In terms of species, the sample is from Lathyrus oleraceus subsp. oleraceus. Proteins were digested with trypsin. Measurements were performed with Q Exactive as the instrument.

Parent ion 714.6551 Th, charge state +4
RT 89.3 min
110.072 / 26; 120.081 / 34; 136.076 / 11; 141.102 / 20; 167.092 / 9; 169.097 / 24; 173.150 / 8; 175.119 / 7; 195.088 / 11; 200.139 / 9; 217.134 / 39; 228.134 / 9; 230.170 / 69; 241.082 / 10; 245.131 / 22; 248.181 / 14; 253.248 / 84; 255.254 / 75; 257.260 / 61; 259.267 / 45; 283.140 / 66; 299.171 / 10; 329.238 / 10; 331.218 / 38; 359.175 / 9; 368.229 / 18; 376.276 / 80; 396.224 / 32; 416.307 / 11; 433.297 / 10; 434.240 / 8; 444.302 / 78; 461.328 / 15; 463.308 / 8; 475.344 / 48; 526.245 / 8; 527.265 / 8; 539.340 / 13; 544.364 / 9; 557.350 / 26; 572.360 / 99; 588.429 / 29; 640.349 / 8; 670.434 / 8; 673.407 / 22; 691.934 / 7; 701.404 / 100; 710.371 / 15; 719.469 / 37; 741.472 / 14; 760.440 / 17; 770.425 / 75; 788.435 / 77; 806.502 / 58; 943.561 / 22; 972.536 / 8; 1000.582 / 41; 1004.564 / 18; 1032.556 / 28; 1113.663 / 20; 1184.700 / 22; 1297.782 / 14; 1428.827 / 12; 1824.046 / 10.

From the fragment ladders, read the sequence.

The precursor's neutral mass is 2854.591 Da, given m/z 714.6551 and charge 4+.

The y ions, taken from the C-terminus, build up from water plus a proton (19.018):
y1 376.276: +357.258 = K(+229.16)
y2 475.344: +99.068 = V
y3 588.429: +113.085 = L/I
y4 719.469: +131.040 = M
y5 806.502: +87.033 = S
y6 943.561: +137.059 = H
y7 1000.582: +57.021 = G
y8 1113.663: +113.081 = L/I
y9 1184.700: +71.037 = A
y10 1297.782: +113.082 = L/I
y11 1428.827: +131.045 = M
y(n) 1824.046: +395.219 = residues left unassigned
The last y ion falls 1031.55 short of MH+, which corresponds to residues left unassigned

b series, N-terminal residue first, counted from a proton (1.007):
b1 331.218: +330.211 = T with the terminal +229.16
b2 444.302: +113.084 = L/I
b3 572.360: +128.058 = Q
b4 701.404: +129.044 = E
b5 788.435: +87.031 = S
b7 1032.556: +244.121 = a mass that would fit F + P, or L/I + M

The steps fix [TMT6plex]-TLQES<244.121><395.219>MLALGHSMLVK[TMT6plex], where a mass stands for residues that they leave open. Leu and Ile weigh the same, so both are written L.

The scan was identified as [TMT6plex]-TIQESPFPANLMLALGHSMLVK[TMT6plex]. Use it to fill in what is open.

The gap of 244.121 is PF, calculated 244.121.
The gap of 395.219 is PANL, calculated 395.217.
The whole peptide comes to 2854.585 Da, against 2854.591 measured.

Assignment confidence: very high, 99%
Peak labels: 110.072: imm H | 120.081: imm F | 141.102: int(PA-CO) | 167.092: int(GH-CO) | 169.097: int(PA) | 195.088: int(GH) | 200.139: int(NL-CO) | 217.134: int(PF-CO) | 228.134: int(NL) | 230.170: cleaved tag | 245.131: int(PF) | 283.140: int(PAN) | 299.171: int(ANL) | 331.218: b1+ | 359.175: int(NLM) | 376.276: y1+ | 396.224: int(PANL) | 416.307: a2+ | 444.302: b2+ | 475.344: y2+ | 527.265: int(PFPAN) | 544.364: a3+ | 572.360: b3+ | 588.429: y3+ | 640.349: int(PFPANL) | 673.407: a4+ | 701.404: b4+ | 719.469: y4+ | 760.440: a5+ | 770.425: b5-H2O+ | 788.435: b5+ | 806.502: y5+ | 943.561: y6+ | 1000.582: y7+ | 1004.564: a7+ | 1032.556: b7+ | 1113.663: y8+ | 1184.700: y9+ | 1297.782: y10+ | 1428.827: y11+ | 1824.046: y15+